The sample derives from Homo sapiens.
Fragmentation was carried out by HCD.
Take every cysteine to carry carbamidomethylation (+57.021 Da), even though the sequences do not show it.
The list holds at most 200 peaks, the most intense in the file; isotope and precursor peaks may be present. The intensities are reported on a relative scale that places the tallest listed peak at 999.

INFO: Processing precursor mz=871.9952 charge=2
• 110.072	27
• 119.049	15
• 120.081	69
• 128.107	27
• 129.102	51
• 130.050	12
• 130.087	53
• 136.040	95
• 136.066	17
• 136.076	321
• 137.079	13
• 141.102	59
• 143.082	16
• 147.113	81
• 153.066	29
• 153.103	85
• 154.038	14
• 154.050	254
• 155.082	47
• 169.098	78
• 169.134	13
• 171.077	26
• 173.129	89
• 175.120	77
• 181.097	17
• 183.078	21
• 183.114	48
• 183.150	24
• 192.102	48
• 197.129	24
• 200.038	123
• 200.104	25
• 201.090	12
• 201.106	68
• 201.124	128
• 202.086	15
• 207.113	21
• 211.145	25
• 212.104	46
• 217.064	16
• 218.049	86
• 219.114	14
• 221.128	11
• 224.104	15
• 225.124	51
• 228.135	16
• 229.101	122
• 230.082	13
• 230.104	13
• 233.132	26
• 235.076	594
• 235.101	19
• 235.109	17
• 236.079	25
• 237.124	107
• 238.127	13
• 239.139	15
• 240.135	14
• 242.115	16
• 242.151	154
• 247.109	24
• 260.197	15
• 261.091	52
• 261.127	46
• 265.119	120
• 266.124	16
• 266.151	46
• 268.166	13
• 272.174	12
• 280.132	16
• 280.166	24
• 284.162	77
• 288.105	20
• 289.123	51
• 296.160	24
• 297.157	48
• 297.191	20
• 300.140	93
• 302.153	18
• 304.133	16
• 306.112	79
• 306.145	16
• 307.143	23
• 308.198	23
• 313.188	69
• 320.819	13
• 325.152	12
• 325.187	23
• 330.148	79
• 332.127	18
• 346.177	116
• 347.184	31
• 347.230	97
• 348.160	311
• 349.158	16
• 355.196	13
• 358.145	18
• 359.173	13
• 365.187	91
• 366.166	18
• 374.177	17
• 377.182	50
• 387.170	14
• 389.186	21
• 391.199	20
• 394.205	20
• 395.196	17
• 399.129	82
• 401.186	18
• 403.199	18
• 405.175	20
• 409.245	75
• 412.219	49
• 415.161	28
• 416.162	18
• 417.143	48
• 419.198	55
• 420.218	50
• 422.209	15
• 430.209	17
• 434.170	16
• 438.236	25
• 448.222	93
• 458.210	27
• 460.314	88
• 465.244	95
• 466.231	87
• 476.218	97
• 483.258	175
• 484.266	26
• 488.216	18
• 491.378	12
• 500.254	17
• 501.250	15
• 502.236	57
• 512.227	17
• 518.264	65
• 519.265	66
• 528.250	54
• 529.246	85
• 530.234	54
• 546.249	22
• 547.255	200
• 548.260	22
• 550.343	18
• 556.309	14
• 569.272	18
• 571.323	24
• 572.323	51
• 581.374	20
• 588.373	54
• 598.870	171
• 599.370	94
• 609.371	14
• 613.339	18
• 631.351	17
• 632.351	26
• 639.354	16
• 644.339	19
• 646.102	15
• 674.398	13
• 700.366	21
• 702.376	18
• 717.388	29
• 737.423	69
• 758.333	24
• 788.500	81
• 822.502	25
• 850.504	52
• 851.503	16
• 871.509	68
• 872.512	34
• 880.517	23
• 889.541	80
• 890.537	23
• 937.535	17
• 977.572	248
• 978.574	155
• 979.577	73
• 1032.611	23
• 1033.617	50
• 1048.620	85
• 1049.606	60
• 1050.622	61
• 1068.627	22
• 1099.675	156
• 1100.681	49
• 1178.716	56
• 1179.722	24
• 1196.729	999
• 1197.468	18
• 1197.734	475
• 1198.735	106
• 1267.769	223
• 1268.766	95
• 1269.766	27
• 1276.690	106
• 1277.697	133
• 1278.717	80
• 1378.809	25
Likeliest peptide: SM(ox)LQAPPLTSLQLSLK
Confidence in the match: confident
Monoisotopic mass: 1741.9648 Da
Precursor mass error: +6.3 ppm
Share of listed intensity explained: 44%
Bond coverage: 11 of 15
Source protein: Cytoplasmic dynein 2 intermediate chain 2 (DYNC2I2, Q96EX3)
Protein positions: 421-436
Taxon: Homo sapiens
Measured neutral mass: 1741.976 Da
Identified fragments:
- 147.113: y1+
- 260.197: y2+
- 347.230: y3+
- 460.314: y4+
- 588.373: y5+
- 889.541: y8+
- 1099.675: y10+
- 550.343: y10++
- 1196.729: y11+
- 598.870: y11++
- 1267.769: y12+
- 235.076: b2+
- 348.160: b3+
- 476.218: b4+
- 547.255: b5+
- 129.102: y1-H2O+
- 130.087: y1-NH3+
- 1178.716: y11-H2O+
- 1378.809: y13-NH3+
- 171.077: b2-CH4SO+
- 217.064: b2-H2O+
- 284.162: b3-CH4SO+
- 330.148: b3-H2O+
- 412.219: b4-CH4SO+
- 458.210: b4-H2O+
- 483.258: b5-CH4SO+
- 529.246: b5-H2O+
- 530.234: b5-NH3+
- 448.222: a4+
- 519.265: a5+
- 266.151: internal APP
- 297.157: internal QAP
- 308.198: internal PPL
- 313.188: internal LQA
- 389.186: internal M(ox)LQ
- 409.245: internal PPLT
- 236.079: b2+ M+1
- 548.260: b5+ M+1
- 599.370: y11++ M+1
- 890.537: y8+ M+1
- 1100.681: y10+ M+1
- 1179.722: y11-H2O+ M+1
- 1197.734: y11+ M+1
- 1198.735: y11+ M+2
- 1268.766: y12+ M+1
- 1269.766: y12+ M+2